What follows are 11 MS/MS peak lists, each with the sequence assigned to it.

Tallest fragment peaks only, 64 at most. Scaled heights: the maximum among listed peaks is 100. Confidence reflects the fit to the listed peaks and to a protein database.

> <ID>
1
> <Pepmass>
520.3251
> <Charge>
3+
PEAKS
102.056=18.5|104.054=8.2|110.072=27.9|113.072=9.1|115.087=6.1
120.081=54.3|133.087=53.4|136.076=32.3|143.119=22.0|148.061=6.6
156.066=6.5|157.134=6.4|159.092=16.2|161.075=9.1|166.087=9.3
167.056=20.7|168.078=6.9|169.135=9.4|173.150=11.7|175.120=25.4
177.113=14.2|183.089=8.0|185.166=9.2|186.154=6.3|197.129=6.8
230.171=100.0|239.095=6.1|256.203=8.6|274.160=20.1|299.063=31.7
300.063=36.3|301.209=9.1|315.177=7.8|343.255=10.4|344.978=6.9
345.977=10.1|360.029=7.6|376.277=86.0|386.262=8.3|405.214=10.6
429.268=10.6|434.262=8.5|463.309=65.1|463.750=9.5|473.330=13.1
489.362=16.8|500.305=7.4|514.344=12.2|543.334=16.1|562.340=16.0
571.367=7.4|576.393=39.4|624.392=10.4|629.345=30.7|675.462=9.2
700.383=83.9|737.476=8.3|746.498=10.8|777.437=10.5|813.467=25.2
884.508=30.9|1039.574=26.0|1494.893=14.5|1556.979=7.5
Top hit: [TMT6plex]-AQAEALAVISK[TMT6plex]
Match confidence: confident, 99%
Theoretical neutral mass: 1557.9496 Da
Measured neutral mass: 1557.953 Da
Stretches of unproven order: none
Fragment annotation: cleaved tag (230.171), y1 (376.277), b5 (700.383), y2 (463.309), y3 (576.393), b7 (884.508), b4 (629.345), b6 (813.467), imm. E (102.056), y5 (746.498), b2 (429.268), y4 (675.462), b1 (301.209), b3 (500.305)

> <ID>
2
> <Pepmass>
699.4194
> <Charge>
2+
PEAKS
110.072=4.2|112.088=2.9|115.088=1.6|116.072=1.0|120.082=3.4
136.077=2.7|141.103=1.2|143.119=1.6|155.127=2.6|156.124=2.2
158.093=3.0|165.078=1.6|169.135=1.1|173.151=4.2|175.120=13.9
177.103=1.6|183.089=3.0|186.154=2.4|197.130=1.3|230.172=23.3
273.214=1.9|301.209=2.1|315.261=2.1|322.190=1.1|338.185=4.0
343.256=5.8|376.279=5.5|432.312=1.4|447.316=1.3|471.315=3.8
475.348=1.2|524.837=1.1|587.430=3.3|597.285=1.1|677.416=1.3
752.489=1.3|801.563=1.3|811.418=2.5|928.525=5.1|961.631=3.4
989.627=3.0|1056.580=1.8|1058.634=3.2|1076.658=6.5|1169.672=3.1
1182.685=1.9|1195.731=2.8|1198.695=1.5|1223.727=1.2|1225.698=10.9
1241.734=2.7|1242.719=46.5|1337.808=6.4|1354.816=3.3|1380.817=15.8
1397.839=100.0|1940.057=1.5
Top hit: [TMT6plex]-K[TMT6plex]LTGMSFR
Match confidence: probable, 90%
Theoretical neutral mass: 1396.8266 Da
Measured neutral mass: 1396.824 Da
Stretches of unproven order: L2-T3, G4-M5
Fragment annotation: precursor (1397.839), cleaved tag (230.172), y1 (175.120), b6 (1076.658), imm. F (120.082), a5 (961.631), b1 (587.430), b5 (989.627), y1-NH3 (158.093), imm. R-NH3 (112.088), a7 (1195.731), y7 (811.418), b3 (801.563), b7 (1223.727), y2 (322.190), y5 (597.285)

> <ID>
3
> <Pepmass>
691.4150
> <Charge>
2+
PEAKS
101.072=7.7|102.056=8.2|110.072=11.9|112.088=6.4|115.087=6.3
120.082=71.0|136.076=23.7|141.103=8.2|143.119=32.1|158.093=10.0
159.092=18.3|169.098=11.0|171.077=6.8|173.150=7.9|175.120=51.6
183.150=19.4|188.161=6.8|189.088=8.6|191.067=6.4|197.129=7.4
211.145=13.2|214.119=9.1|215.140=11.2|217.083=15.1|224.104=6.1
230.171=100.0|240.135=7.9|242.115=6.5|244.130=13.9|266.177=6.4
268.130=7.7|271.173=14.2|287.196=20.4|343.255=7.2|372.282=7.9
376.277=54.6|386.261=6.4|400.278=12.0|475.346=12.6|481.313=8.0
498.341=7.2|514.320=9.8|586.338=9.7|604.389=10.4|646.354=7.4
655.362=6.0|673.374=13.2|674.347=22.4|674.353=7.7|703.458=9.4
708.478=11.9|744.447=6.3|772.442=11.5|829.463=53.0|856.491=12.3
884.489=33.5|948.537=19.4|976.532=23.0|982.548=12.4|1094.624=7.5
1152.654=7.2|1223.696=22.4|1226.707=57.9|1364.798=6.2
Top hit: [TMT6plex]-GLNC[Carbamidomethyl]PLPILR
Match confidence: confident, 99%
Theoretical neutral mass: 1380.8114 Da
Measured neutral mass: 1380.815 Da
Stretches of unproven order: P5-L6, P7-I8
Fragment annotation: cleaved tag (230.171), y1 (175.120), b6 (884.489), b4 (674.347), b1 (287.196), y2-NH3 (271.173), y8 (982.548), a6 (856.491), b2 (400.278), y6 (708.478), y1-NH3 (158.093), b3 (514.320), y4-NH3 (481.313), a2 (372.282), b8 (1094.624), a4 (646.354), y4 (498.341), imm. R-NH3 (112.088)

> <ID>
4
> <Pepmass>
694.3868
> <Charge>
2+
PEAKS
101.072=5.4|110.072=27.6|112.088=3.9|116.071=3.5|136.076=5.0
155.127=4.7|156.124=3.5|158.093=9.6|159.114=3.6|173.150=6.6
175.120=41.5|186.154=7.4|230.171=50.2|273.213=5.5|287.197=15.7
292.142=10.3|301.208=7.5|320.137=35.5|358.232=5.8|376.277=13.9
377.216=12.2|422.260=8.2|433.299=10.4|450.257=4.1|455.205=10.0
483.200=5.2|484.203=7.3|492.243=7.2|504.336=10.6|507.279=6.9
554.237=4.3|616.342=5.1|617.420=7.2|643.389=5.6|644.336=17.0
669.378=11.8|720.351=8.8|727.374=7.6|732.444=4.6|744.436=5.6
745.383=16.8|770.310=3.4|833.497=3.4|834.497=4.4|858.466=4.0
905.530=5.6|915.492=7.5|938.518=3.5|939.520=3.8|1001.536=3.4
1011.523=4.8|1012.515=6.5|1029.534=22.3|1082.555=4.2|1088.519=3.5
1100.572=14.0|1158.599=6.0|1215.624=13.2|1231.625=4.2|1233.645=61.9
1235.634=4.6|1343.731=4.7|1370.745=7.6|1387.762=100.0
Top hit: [TMT6plex]-GYGHTLGNALR
Match confidence: confident, 99%
Theoretical neutral mass: 1386.7571 Da
Measured neutral mass: 1386.759 Da
Stretches of unproven order: none
Fragment annotation: precursor (1387.762), cleaved tag (230.171), y1 (175.120), imm. H (110.072), b8 (1029.534), b4 (644.336), b5 (745.383), b1 (287.197), b9 (1100.572), y1-NH3 (158.093), a2 (422.260), b5-H2O (727.374), b7 (915.492), b3 (507.279), b8-NH3 (1012.515), y6 (643.389), y7 (744.436), a4 (616.342), imm. Y (136.076), b8-H2O (1011.523), b9-H2O (1082.555), b2 (450.257), b6 (858.466), imm. R-NH3 (112.088), y9 isotope (939.520), y9 (938.518), a8 (1001.536)

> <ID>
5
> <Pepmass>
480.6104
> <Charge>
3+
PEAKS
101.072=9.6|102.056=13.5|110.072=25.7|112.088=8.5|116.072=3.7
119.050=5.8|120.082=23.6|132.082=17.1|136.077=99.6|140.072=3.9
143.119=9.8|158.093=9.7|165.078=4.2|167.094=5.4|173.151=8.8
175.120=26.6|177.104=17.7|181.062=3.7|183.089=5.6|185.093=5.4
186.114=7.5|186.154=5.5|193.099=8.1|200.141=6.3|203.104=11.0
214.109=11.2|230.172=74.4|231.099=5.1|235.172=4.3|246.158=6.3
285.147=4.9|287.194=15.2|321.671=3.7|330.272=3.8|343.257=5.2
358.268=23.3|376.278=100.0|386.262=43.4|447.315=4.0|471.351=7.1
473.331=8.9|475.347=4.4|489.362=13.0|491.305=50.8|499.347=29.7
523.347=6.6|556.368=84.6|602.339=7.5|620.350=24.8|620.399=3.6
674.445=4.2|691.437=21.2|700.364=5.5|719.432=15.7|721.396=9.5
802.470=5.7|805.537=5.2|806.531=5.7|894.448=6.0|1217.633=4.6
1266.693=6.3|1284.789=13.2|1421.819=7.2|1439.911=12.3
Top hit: [TMT6plex]-GVLGYTEDK[TMT6plex]
Match confidence: confident, 99%
Theoretical neutral mass: 1438.8073 Da
Measured neutral mass: 1438.809 Da
Stretches of unproven order: none
Fragment annotation: y1 (376.278), imm. Y (136.077), b4 (556.368), cleaved tag (230.172), y2 (491.305), b2 (386.262), b3 (499.347), y3 (620.350), a2 (358.268), a5 (691.437), b5 (719.432), b1 (287.194), imm. E (102.056), internal TE-CO (203.104), y4 (721.396), y3-H2O (602.339), a3 (471.351), y2++ (246.158), b6-H2O (802.470), internal TE (231.099)

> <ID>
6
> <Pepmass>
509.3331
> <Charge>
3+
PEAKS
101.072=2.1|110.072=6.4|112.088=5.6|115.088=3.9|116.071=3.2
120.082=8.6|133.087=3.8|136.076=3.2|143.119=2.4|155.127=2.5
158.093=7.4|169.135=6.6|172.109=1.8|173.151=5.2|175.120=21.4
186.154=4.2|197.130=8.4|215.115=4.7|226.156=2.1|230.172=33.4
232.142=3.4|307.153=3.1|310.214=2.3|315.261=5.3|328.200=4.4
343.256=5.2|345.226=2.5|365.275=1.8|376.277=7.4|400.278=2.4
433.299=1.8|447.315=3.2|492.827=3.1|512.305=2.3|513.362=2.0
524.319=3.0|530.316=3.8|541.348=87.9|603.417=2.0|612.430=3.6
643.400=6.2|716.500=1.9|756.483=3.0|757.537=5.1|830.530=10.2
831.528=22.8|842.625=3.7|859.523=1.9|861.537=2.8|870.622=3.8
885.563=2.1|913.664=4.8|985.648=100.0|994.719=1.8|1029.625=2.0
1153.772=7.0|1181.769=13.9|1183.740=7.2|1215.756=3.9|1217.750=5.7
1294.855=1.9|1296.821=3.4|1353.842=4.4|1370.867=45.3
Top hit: [TMT6plex]-IGK[TMT6plex]LDPVIGR
Match confidence: confident, 99%
Theoretical neutral mass: 1524.9757 Da
Measured neutral mass: 1524.977 Da
Stretches of unproven order: P6-V7
Fragment annotation: b5 (985.648), y5 (541.348), cleaved tag (230.172), y1 (175.120), b7 (1181.769), internal PV (197.130), y1-NH3 (158.093), y9 (1183.740), a7 (1153.772), internal PV-CO (169.135), internal GK[TMT6plex]LD (643.400), imm. R-NH3 (112.088), a1 (315.261), b1 (343.256), b3 (757.537), y2-NH3 (215.115), y3-NH3 (328.200), b4 (870.622), a4 (842.625), y2 (232.142), y5-NH3 (524.319), y3 (345.226), b2 (400.278), internal PVI (310.214), b8 (1294.855)

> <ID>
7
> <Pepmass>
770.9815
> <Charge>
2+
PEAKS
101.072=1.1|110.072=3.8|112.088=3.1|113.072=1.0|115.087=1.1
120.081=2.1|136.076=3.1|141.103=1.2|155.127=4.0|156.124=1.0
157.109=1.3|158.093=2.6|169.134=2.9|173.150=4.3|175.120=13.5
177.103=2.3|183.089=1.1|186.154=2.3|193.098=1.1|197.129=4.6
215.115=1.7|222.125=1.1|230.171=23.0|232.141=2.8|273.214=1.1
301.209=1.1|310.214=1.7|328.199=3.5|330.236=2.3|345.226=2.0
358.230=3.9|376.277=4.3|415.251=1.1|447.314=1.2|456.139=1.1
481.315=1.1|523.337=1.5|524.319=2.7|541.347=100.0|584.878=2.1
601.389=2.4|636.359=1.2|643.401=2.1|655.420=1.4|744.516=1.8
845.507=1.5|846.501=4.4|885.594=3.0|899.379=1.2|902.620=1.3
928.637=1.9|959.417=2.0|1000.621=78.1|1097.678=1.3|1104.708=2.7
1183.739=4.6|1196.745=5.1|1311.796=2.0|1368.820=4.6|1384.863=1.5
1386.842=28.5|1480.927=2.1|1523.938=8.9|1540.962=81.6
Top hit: [TMT6plex]-QGK[TMT6plex]LDPVLGR
Match confidence: confident, 99%
Theoretical neutral mass: 1539.9503 Da
Measured neutral mass: 1539.948 Da
Stretches of unproven order: K3-L4
Fragment annotation: y5 (541.347), precursor (1540.962), b5 (1000.621), cleaved tag (230.171), y1 (175.120), b7 (1196.745), y9 (1183.739), internal PV (197.129), b1 (358.230), y3-NH3 (328.199), imm. R-NH3 (112.088), b4 (885.594), internal PV-CO (169.134), y2 (232.141), y5-NH3 (524.319), y1-NH3 (158.093), a1 (330.236), internal GK[TMT6plex]LD (643.401), y3 (345.226), a3 (744.516), internal PVL (310.214), y2-NH3 (215.115), b8++ (655.420), b6 (1097.678), y1-H2O (157.109), b2 (415.251), imm. Q (101.072)

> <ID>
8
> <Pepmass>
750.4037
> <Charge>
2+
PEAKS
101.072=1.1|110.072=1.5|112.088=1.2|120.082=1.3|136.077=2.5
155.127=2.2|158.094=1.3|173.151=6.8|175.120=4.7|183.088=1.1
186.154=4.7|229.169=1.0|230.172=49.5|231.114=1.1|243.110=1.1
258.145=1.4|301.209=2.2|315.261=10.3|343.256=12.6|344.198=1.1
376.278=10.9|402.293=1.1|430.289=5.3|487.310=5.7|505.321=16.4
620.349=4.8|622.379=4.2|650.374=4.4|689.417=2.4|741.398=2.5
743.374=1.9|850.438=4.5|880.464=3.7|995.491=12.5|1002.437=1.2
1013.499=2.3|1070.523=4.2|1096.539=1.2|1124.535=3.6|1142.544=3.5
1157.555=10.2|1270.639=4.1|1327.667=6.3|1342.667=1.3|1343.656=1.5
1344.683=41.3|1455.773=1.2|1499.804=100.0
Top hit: [TMT6plex]-LSGYTEDEK[TMT6plex]
Match confidence: confident, 99%
Theoretical neutral mass: 1498.7921 Da
Measured neutral mass: 1498.793 Da
Stretches of unproven order: T5-E6
Fragment annotation: precursor (1499.804), cleaved tag (230.172), y2 (505.321), b1 (343.256), b7 (995.491), y1 (376.278), a1 (315.261), y8 (1157.555), b3 (487.310), b2 (430.289), y3 (620.349), y5 (850.438), b4 (650.374), a4 (622.379), y7 (1070.523), b6 (880.464), b8 (1124.535), imm. Y (136.077), precursor-H2O++ (741.398), y6 (1013.499), a8 (1096.539), a2 (402.293)

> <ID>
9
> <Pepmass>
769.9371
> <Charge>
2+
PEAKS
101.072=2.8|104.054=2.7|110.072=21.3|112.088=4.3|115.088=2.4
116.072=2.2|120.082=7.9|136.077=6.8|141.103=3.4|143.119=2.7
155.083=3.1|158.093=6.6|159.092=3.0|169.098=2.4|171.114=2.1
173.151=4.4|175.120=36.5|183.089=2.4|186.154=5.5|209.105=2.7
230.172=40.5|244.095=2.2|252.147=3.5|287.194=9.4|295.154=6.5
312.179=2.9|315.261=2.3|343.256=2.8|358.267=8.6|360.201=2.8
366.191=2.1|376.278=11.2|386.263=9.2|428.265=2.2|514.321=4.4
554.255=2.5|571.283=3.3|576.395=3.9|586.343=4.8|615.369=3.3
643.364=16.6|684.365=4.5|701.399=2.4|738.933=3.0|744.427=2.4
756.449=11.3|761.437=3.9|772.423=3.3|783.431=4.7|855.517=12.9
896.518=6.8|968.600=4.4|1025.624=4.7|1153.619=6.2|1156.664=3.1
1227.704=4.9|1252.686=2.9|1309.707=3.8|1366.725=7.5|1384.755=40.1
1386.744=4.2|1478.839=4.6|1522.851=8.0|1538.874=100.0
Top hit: [TMT6plex]-GVQEIVIGMAHR
Match confidence: confident, 99%
Theoretical neutral mass: 1537.8602 Da
Measured neutral mass: 1537.860 Da
Stretches of unproven order: none
Fragment annotation: precursor (1538.874), cleaved tag (230.172), y1 (175.120), imm. H (110.072), b4 (643.364), b6 (855.517), b5 (756.449), b1 (287.194), b2 (386.263), a2 (358.267), y8 (896.518), y1-NH3 (158.093), y2-NH3 (295.154), y10 (1153.619), b10 (1227.704), y7 (783.431), b8 (1025.624), y6 (684.365), b7 (968.600), b3 (514.321), imm. R-NH3 (112.088), y5 (571.283), a4 (615.369), b9 (1156.664), y2 (312.179), y11 (1252.686), imm. Q (101.072), imm. M (104.054), y5-NH3 (554.255), y3-NH3 (366.191)

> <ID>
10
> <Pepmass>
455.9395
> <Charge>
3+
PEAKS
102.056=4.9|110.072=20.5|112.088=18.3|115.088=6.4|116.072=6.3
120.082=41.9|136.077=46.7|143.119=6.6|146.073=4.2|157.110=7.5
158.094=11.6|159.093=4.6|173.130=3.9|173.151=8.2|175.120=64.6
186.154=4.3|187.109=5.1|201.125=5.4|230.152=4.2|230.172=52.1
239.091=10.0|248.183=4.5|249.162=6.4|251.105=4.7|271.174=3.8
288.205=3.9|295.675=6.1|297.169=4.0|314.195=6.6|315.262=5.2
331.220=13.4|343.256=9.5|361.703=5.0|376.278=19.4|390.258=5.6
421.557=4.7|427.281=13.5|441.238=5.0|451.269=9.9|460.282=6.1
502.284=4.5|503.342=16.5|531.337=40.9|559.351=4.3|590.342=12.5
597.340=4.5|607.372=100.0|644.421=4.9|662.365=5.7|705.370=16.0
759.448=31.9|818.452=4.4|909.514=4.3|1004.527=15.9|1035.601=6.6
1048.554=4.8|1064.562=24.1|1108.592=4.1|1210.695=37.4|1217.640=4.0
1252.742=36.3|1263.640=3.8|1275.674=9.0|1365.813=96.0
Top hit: [TMT6plex]-TSLLDYIRR
Match confidence: confident, 99%
Theoretical neutral mass: 1364.7979 Da
Measured neutral mass: 1364.797 Da
Stretches of unproven order: S2-L3, Y6-I7
Fragment annotation: y4 (607.372), precursor (1365.813), y1 (175.120), cleaved tag (230.172), imm. Y (136.077), b3 (531.337), b5 (759.448), imm. R-NH3 (112.088), a3 (503.342), y5-NH3 (705.370), y3-NH3 (427.281), b1 (331.220), y4-NH3 (590.342), y1-NH3 (158.094), y1-H2O (157.110), b7 (1035.601), y2-NH3 (314.195), y4-NH3++ (295.675), a2 (390.258), internal SL (201.125), y5++ (361.703), b4 (644.421), y6-NH3 (818.452), internal SL-CO (173.130)

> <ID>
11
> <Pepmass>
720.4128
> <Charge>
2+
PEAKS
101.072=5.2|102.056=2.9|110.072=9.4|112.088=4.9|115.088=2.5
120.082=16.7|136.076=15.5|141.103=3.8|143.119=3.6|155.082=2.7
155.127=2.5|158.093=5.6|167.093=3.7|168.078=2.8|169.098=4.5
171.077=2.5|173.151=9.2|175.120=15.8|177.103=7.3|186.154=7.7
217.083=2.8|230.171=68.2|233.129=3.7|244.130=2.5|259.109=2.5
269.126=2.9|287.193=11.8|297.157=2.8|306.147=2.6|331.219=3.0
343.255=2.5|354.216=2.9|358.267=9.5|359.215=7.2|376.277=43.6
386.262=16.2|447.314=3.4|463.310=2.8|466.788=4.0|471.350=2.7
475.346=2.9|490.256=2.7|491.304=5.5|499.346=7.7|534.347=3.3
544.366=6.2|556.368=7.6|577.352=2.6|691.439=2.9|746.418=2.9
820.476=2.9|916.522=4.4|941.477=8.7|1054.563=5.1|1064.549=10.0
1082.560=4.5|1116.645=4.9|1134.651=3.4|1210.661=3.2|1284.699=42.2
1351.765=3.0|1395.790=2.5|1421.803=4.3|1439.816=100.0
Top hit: [TMT6plex]-GVLGYTEDK[TMT6plex]
Match confidence: confident, 99%
Theoretical neutral mass: 1438.8073 Da
Measured neutral mass: 1438.811 Da
Stretches of unproven order: Y5-T6
Fragment annotation: precursor (1439.816), cleaved tag (230.171), y1 (376.277), b2 (386.262), imm. Y (136.076), b1 (287.193), b8 (1064.549), a2 (358.267), y6 (941.477), b3 (499.346), b4 (556.368), y2 (491.304), y7 (1054.563), imm. E (102.056), b6 (820.476), a3 (471.350)

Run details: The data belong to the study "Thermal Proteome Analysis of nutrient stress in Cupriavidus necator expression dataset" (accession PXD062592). Sample origin: Cupriavidus necator H16. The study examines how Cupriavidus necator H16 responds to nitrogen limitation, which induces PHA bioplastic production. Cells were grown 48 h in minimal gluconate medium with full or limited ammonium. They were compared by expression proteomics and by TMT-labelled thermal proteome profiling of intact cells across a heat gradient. Proteins were proteolysed with trypsin. The instrument was Q Exactive. Fragments with a clear isotope pattern were recalculated as singly charged ions.